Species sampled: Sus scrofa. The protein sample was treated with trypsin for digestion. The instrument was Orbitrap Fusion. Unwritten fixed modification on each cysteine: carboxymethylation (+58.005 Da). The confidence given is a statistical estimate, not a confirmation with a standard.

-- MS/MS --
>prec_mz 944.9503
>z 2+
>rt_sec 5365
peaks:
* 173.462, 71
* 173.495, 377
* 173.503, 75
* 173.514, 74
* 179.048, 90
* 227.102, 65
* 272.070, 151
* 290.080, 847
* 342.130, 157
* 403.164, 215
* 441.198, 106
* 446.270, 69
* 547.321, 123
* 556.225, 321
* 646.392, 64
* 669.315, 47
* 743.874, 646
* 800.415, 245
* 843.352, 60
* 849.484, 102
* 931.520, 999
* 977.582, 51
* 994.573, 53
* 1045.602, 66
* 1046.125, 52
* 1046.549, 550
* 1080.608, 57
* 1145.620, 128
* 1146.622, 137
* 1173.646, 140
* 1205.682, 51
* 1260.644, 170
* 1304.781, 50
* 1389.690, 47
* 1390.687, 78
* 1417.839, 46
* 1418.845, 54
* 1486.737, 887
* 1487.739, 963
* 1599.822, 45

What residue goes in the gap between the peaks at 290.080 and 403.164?
The difference is 113.084, which corresponds to leucine or isoleucine (L/I), residue mass 113.084.

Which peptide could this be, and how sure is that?
CQLPEDVDPTSVTSALR, 0.99

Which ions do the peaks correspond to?
ion	m/z
int PE	227.10
b2-H2O	272.07
b2	290.08
int PED	342.13
b3	403.16
int PEDV	441.20
y4	446.27
y5	547.32
int PEDVD	556.23
y6	646.39
y14^2+	743.87
y15^2+	800.42
b7	843.35
y9	931.52
y10	1046.55
y11	1145.62
y11 isotope	1146.62
y12	1260.64
y13	1389.69
y13 isotope	1390.69
y14	1486.74
y14 isotope	1487.74
y15	1599.82

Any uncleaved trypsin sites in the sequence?
No site was missed.